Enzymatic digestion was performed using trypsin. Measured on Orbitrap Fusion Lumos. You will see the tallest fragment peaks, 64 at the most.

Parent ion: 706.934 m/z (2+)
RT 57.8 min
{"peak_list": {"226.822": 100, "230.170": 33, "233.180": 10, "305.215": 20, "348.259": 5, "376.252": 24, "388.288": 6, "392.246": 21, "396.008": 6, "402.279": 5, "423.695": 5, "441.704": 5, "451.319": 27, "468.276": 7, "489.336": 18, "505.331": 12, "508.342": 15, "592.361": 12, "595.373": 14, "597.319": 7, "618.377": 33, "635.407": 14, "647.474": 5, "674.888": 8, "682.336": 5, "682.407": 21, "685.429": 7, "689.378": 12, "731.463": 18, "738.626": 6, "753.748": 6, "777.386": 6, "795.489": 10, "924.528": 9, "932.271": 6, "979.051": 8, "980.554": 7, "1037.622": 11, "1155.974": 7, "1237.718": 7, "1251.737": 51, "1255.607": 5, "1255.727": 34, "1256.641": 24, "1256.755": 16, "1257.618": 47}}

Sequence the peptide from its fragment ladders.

Since the precursor at m/z 706.934 has charge 2+, its neutral mass is 1411.853 Da.

y series from the C-terminal end, starting value H2O + H+ (19.018):
y1 451.319: +432.301 = K(+304.21)
y2 508.342: +57.023 = G
y3 595.373: +87.031 = S
y4 682.407: +87.034 = S
y5 795.489: +113.082 = L/I
y6 924.528: +129.039 = E
y7 1037.622: +113.094 = L/I
Between the last y ion and the whole peptide (MH+): 375.24 = A with the terminal +304.21

Take a proton (1.007) as the start and read the b series from the N-terminus:
b1 376.252: +375.245 = A with the terminal +304.21
b2 489.336: +113.084 = L/I
b3 618.377: +129.041 = E
b4 731.463: +113.086 = L/I

The matched peptide is (tmtpro)-ALELSSGK(tmtpro), calculated mass 1411.853 Da. Note that the steps do not separate L from I.

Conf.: 0.99
Peak labels: 305.215 is whole tag | 348.259 is a1 | 376.252 is b1 | 451.319 is y1 | 489.336 is b2 | 508.342 is y2 | 595.373 is y3 | 618.377 is b3 | 682.407 is y4 | 731.463 is b4 | 795.489 is y5 | 924.528 is y6 | 1037.622 is y7